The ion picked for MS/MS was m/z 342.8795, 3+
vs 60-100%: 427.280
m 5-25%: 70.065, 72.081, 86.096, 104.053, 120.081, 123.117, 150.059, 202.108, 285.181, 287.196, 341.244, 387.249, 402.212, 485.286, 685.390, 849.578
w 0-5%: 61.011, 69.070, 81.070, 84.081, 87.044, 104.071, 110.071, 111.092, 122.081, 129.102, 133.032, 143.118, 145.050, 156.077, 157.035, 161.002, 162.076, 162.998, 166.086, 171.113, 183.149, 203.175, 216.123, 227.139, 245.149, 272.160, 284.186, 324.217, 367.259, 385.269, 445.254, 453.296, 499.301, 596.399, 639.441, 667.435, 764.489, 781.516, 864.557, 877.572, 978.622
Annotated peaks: 70.065 (imm(P)), 72.081 (imm(V)), 86.096 (imm(L/I)), 104.053 (imm(M)), 143.118 (a2), 150.059 (y1), 171.113 (b2), 596.399 (b5), 639.441 (a6), 667.435 (b6), 764.489 (b7), 849.578 (a8), 877.572 (b8)
Candidate peptides:
  AVRIRAPIM - 0.99
Molecular formula: C45H83N15O10S | Precursor error: -0.1 ppm | Matched intensity: 21% | From protein: Nuclear pore membrane glycoprotein 210 (NUP210, Q8TEM1) | Species: Homo sapiens | Measured neutral mass: 1025.617 Da | Residues whose order the peaks leave open: A1-V2, R3-R5

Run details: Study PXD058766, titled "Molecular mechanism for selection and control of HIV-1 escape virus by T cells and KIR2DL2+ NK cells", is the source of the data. Species listed for the study: Homo sapiens and Human immunodeficiency virus 1. The sample: strain: CD4.221-C*12:02; material: B lymphoblastoid cells; treatment: HIV-1 NL4-3 PolV472A infection; genotype: virus Pol V472A mutant; time: 3 days post infection; extract: HLA class I peptides (W6/32 immunoprecipitation); fraction: even fraction pool. No protease was added before measurement. Recorded on Q Exactive HF.